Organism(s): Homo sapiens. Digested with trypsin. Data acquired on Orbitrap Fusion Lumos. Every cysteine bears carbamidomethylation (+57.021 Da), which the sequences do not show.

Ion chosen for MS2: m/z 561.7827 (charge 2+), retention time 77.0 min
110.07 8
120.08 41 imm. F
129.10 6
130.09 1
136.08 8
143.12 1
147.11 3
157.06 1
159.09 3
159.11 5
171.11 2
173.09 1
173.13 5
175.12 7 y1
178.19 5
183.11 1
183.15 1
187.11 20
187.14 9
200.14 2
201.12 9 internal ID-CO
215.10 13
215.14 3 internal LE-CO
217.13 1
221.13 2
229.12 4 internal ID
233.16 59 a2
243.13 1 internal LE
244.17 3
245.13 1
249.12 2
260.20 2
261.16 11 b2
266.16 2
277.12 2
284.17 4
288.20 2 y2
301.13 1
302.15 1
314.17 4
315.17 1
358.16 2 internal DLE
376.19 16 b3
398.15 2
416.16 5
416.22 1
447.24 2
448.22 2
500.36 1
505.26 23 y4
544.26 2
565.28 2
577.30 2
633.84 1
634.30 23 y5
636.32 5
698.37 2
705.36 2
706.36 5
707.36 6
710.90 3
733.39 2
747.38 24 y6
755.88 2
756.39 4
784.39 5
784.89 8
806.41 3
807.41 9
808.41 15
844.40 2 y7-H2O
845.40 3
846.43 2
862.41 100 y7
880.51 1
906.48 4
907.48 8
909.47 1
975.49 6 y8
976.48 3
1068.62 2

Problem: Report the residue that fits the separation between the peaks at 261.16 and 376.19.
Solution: The observed gap, 115.03, agrees with the residue mass of aspartate (D), 115.03.

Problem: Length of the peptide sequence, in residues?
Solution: Number of residues: 9.

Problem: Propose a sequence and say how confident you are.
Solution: FIDLEGCIR
Match probability: 99%

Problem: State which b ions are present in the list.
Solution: b2 and b3.

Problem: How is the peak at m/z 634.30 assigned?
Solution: The peak at m/z 634.30 comes from y5, that is, the last 5 residues (EGCIR), charge 1+.

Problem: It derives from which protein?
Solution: Retinaldehyde dehydrogenase 3 (ALDH1A3, P47895), residues 131 to 139.

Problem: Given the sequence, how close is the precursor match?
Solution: The calculated m/z is 561.7842, so the error is -2.7 ppm.